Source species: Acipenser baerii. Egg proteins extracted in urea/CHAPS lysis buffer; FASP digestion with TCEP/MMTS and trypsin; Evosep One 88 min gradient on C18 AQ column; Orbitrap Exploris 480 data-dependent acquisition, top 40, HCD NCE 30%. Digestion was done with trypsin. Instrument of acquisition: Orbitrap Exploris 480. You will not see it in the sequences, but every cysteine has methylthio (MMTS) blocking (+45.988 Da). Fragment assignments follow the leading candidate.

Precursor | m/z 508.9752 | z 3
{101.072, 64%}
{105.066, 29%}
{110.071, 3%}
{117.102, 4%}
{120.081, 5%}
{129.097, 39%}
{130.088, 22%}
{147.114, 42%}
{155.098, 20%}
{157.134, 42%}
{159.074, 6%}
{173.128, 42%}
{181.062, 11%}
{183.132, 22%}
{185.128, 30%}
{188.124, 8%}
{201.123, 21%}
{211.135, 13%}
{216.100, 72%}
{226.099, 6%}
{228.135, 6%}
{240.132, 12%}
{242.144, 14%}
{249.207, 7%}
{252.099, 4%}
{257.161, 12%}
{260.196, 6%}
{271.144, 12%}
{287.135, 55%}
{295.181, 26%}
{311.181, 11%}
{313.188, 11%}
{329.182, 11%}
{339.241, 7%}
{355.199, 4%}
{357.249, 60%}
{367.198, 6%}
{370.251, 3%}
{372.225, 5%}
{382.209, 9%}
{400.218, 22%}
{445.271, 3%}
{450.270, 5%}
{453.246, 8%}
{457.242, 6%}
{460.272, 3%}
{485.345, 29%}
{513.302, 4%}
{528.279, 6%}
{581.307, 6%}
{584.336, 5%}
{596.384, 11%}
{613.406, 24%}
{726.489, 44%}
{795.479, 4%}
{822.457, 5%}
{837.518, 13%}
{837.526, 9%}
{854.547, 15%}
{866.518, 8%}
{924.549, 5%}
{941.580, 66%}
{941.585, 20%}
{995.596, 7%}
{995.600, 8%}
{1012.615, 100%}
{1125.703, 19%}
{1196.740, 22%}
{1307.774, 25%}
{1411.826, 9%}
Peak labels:
101.072: immonium Q
130.088: y(1)-NH3
147.114: y(1)
157.134: int(AL-CO)
173.128: a(2)
185.128: int(AL)
201.123: b(2)
257.161: int(QK)
260.196: y(2)
287.135: int(SQA)
313.188: int(QAL)
329.182: b(3)
339.241: y(3)-H2O
357.249: y(3)
372.225: a(4)
382.209: b(4)-H2O
400.218: b(4)
457.242: int(SQLQ)
485.345: y(4)
513.302: b(5)
584.336: b(6)
596.384: y(5)-NH3
613.406: y(5)
726.489: y(6)
837.518: y(7)-NH3
854.547: y(7)
924.549: y(8)-NH3
941.580: y(8)
995.596: y(9)-NH3
1012.615: y(9)
1125.703: y(10)
1196.740: y(11)
1307.774: y(12)-NH3
1411.826: y(13)
Best match: LSQALASQLQKPIK
How sure: almost certain, 99%
Next best: none in contention
Formula: C68H121N19O20 | Calculated mass: 1523.9035 Da | Share of listed intensity explained: 67% | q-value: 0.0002